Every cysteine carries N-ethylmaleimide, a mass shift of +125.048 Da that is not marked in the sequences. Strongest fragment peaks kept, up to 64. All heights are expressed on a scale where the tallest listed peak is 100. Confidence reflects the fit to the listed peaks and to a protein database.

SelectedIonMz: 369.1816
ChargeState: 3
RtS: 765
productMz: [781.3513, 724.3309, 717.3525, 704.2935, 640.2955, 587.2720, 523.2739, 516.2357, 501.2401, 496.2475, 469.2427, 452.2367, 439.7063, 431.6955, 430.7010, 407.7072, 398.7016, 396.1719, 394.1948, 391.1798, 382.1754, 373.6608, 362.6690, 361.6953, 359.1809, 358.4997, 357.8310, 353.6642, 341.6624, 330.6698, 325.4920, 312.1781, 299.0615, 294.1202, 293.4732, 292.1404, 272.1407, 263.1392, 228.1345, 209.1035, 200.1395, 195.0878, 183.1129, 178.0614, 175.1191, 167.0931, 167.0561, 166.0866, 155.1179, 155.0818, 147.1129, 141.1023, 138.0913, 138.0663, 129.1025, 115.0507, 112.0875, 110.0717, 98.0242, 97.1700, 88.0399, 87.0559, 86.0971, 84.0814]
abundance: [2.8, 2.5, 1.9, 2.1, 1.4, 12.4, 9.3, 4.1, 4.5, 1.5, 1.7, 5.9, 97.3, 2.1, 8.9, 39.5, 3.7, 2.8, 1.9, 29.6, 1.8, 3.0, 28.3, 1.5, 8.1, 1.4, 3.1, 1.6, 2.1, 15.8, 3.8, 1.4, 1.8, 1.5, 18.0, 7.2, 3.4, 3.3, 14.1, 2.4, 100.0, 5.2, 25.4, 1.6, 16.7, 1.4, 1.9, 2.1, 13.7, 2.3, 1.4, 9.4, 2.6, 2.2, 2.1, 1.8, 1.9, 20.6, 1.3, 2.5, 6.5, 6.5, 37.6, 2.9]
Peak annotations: y1 = 175.1191; y2 = 312.1781; y4 = 516.2357; y5 = 587.2720; y6 = 724.3309; y6^2 = 362.6690; y7 = 781.3513; y7^2 = 391.1798; y8^2 = 439.7063; y8^3 = 293.4732; y9^2 = 496.2475; b2 = 228.1345; y4-CH4SO = 452.2367; y5-CH4SO = 523.2739; y6-CH4SO^2 = 330.6698; y7-CH4SO = 717.3525; y7-CH4SO^2 = 359.1809; y8-CH4SO^2 = 407.7072; a1 = 87.0559; a2 = 200.1395; internal-PG = 155.0818; internal-GH-CO = 167.0931; internal-GH = 195.0878; internal-HA = 209.1035; internal-PGH = 292.1404; immonium L/I = 86.0971; immonium H = 110.0717; immonium R-NH3 = 112.0875
Top hit: NLPGHAM[Oxidation]GHR
Estimated confidence: almost certain
Close rivals: -
Mods: oxidation on M7 | Elemental formula: C45H72N18O13S | Monoisotopic mass: 1104.5247 Da | Error: -1.6 ppm | Bond coverage: 8 of 9 | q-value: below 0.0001 | Protein match: Large ribosomal subunit protein eL33 (RpL35A, Q9VNB9) | Position in protein: 138-147 | Neutral mass: 1104.523 Da | Residues whose order the peaks leave open: M7-G8

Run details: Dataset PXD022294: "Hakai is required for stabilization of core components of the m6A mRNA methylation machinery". The sample was obtained from Drosophila melanogaster. Conditions of this sample: strain: S2R+; material: cells; genotype: control knockdown (lacZ dsRNA). Proteins were subjected to digestion with trypsin. Note that the data were acquired on Q Exactive Plus with HCD fragmentation.